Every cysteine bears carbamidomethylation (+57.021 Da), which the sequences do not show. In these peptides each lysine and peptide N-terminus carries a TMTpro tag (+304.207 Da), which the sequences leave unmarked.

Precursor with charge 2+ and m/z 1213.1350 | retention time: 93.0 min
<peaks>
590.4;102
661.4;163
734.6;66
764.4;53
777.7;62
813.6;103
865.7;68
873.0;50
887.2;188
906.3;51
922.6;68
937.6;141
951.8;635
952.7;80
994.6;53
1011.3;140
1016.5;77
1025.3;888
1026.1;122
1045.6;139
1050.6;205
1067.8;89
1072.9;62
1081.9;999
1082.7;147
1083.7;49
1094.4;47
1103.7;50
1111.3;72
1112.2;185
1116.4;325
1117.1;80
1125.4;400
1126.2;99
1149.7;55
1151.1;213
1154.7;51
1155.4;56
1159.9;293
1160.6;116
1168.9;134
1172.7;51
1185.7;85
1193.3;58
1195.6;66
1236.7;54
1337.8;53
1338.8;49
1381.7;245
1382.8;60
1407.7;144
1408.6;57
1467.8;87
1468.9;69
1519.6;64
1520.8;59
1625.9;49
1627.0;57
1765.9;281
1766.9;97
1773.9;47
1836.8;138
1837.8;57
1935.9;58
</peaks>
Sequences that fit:
#1 ELTEEKESAFEFLSSA	almost certain
Mods: only the fixed ones; Formula: C96[13C]14H171N19[15N]4O37; Share of listed intensity explained: 44%; Species: Homo sapiens; Residues the ladder does not order: E1-E5, K6-E7, S8-A9
Assigned peaks:
b9++	813.6
b10++	887.2
b5	906.3
b11++	951.8
b12++	1025.3
b13++	1081.9
b14-H2O++	1116.4
b14++	1125.4
b15++	1168.9
b7	1467.8
b7 isotope	1468.9
b9	1625.9
b9 isotope	1627.0

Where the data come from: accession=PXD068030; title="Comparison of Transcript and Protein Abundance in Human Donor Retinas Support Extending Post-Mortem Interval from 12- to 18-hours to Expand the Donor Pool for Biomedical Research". The sample was taken from Homo sapiens. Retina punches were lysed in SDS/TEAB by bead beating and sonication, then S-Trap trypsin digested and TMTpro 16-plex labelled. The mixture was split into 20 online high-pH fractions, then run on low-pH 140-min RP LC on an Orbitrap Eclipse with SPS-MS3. Recorded for this sample: material: retina (macular punch inferior to fovea); mixed in multiplex: post-mortem interval 12 h and 18 h, 7 donors; fraction: high pH fraction 26% acetonitrile. Digestion of the proteins employed trypsin. Precursors were fragmented using CID; instrument: Orbitrap Eclipse. Fragment masses are of low resolution, good to about 0.5 m/z.